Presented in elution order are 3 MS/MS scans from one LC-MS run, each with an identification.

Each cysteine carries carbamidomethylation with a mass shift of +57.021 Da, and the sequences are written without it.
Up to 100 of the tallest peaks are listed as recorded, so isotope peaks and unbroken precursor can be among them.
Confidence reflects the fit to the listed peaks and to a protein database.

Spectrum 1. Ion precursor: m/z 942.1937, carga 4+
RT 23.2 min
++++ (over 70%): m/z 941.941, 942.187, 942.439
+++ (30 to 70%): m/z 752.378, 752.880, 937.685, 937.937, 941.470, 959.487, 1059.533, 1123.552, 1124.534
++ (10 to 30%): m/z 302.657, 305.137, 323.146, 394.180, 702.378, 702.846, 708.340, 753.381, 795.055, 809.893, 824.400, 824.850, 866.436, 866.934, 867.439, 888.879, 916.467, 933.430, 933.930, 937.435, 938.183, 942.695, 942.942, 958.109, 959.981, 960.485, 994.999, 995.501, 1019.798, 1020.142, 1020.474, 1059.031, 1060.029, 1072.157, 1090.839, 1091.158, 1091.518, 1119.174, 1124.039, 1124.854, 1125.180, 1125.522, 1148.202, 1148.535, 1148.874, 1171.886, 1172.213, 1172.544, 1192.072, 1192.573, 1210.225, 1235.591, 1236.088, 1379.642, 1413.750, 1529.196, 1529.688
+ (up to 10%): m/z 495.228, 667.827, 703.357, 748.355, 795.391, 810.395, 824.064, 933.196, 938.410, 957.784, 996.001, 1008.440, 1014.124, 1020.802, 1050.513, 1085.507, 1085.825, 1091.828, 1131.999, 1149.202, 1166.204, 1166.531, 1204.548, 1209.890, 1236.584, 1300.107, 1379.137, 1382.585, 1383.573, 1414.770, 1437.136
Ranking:
#1 HNAATGGVGENGTESHEQASVLDVAGTSPSRPSSGSASR selected as M+1: firm
Marked peaks:
305.14: b7^2
323.15: b3
394.18: b4
495.23: b5
702.85: y15^2
708.34: b8
748.36: y8
752.38: y16^2
752.88: y16^2 iso1
753.38: y16^2 iso2
795.06: y24^3
795.39: y24^3 iso1
809.89: y17^2
810.40: y17^2 iso1
824.06: y25^3
824.40: y25^3 iso1
824.85: b17^2
866.44: y18^2
866.93: y18^2 iso1
867.44: y18^2 iso2
888.88: b18^2
937.44: p-18^4
937.69: p-17^4
937.94: p-17^4 iso1
938.18: p-17^4 iso2
941.94: p^4
942.19: p^4 iso1
942.44: p^4 iso2
942.70: p^4 iso3
957.78: y29^3
959.49: y20^2
959.98: y20^2 iso1
960.49: y20^2 iso2
995.00: y21^2
995.50: y21^2 iso1
996.00: y21^2 iso2
1008.44: b11
1019.80: y31^3
1050.51: y22-17^2
1059.03: y22^2
1059.53: y22^2 iso1
1060.03: y22^2 iso2
1090.84: y34^3
1123.55: y23^2
1148.20: y36^3
1148.54: y36^3 iso1
1148.87: y36^3 iso2
1149.20: y36^3 iso3
1171.89: y37^3
1172.21: y37^3 iso1
1172.54: y37^3 iso2
1192.07: y24^2
1192.57: y24^2 iso1
1209.89: y38^3
1210.23: y38^3 iso1
1235.59: y25^2
1236.09: y25^2 iso1
1236.58: y25^2 iso2
1300.11: y26^2
1379.14: y28^2
1379.64: y28^2 iso1
1382.59: b15
1529.20: y31^2
1529.69: y31^2 iso1

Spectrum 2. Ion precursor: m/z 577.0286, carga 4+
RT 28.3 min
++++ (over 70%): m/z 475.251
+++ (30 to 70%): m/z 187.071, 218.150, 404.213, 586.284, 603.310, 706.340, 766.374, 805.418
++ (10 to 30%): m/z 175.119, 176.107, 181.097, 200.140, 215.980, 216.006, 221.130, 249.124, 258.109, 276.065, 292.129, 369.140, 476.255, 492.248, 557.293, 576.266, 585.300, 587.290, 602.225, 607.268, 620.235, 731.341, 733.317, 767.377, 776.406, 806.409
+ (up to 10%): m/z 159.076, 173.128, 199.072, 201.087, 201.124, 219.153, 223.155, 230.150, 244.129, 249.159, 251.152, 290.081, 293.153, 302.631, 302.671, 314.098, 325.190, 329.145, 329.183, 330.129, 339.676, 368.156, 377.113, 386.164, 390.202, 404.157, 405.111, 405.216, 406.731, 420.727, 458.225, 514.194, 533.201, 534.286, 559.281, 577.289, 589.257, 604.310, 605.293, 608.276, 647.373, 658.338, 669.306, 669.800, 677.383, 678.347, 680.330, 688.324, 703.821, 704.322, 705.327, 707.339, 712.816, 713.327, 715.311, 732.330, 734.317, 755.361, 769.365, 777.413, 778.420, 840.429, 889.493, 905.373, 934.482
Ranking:
#1 FTKDDVVKDCESLYQAGEAK selected as M+2: firm
Marked peaks:
159.08: internal GE-28
187.07: internal GE
200.14: y2-18
201.09: internal EA
201.12: y2-17
218.15: y2
219.15: y2 iso1
221.13: a2
230.15: internal TK
244.13: internal KD
249.12: b2
258.11: internal AGE
276.07: internal DC
290.08: internal CE
292.13: internal YQ
293.15: y6-18^2
329.15: internal AGEA
329.18: y3-18
330.13: internal DDV
377.11: internal CES
386.16: internal QAGE
404.16: internal KDC
404.21: y4
405.22: internal LYQ
458.23: y5-17
475.25: y5
476.26: internal LYQA
492.25: b4
533.20: internal KDCE
585.30: y6-18
586.28: y6-17
587.29: y6-17 iso1
589.26: b5-18
603.31: y6
604.31: y6 iso1
607.27: b5
608.28: b5 iso1
669.31: b11^2
678.35: a6
688.32: b6-18
703.82: b12-18^2
704.32: b12-18^2 iso1
706.34: b6
707.34: b6 iso1
712.82: b12^2
766.37: y7
767.38: y7 iso1
769.37: b13^2

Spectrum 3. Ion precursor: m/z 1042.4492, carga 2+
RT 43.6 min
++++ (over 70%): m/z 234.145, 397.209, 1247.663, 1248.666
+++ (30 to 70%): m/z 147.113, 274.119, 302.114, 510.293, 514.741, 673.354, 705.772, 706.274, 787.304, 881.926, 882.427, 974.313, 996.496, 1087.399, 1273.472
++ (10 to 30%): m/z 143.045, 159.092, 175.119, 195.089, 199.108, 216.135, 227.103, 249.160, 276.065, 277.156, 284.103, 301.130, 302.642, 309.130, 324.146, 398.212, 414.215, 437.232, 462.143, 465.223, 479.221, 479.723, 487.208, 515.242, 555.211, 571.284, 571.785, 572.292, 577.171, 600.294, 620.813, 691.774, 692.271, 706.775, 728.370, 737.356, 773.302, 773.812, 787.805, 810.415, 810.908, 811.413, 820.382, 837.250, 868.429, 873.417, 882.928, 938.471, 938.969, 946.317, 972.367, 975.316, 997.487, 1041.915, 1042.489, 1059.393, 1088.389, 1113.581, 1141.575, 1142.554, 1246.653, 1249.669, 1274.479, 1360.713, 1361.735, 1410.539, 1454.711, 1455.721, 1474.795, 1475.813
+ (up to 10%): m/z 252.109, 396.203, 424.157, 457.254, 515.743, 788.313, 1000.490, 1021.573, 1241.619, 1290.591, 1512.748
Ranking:
#1 DWCDMEHIWHYIYSK selected as M+1: firm
Marked peaks:
147.11: y1
159.09: imm. W
216.14: y2-18
234.15: y2
249.16: internal YI-28
274.12: a2
276.07: internal CD
277.16: internal YI
284.10: b2-18
301.13: internal HY
302.11: b2
324.15: internal WH
397.21: y3
398.21: y3 iso1
414.22: internal HYI
437.23: internal HIW
462.14: b3
487.21: internal WHY
510.29: y4
577.17: b4
600.29: internal IWHY
673.35: y5
705.77: b10^2
706.27: b10^2 iso1
706.78: b10^2 iso2
787.30: b11^2
787.81: b11^2 iso1
788.31: b11^2 iso2
810.42: y6
811.41: y6 iso1
837.25: b6
946.32: a7
974.31: b7
975.32: b7 iso1
996.50: y7
1087.40: b8
1273.47: b9
1274.48: b9 iso1
1410.54: b10

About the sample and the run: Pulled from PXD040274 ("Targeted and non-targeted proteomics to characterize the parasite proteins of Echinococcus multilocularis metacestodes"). The sample originates from Echinococcus multilocularis. Recorded for this sample: material: metacestode vesicle tissue; method: nanoLC C18, Q Exactive, data-dependent label-free. The proteins were cleaved with trypsin. The fragments were produced by HCD.